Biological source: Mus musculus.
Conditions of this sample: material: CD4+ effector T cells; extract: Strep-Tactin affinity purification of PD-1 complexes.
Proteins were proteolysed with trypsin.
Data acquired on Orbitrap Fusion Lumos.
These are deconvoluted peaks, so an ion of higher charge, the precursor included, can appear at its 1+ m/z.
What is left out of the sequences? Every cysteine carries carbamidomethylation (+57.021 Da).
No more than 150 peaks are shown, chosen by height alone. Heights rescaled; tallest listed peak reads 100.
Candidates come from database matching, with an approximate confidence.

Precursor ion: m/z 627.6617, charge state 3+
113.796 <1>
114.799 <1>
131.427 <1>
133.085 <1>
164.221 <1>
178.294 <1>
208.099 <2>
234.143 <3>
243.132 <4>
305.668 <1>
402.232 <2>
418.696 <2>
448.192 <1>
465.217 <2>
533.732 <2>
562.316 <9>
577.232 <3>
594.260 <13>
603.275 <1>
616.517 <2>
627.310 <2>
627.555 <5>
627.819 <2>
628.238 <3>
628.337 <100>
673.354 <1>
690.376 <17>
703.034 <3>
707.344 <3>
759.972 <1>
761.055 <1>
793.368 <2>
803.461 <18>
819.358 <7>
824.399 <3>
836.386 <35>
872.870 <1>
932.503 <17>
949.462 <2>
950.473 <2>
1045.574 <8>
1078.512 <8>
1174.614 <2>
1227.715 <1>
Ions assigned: 234.143 y2, 418.696 b7^2+, 603.275 b5-NH3, 673.354 y13-NH3^2+, 707.344 b6, 819.358 b7-NH3, 824.399 b15^2+, 836.386 b7, 1045.574 y10, 1174.614 y11
Rank 1: FQSRTSEAAKLEAEVSK
How sure: 60%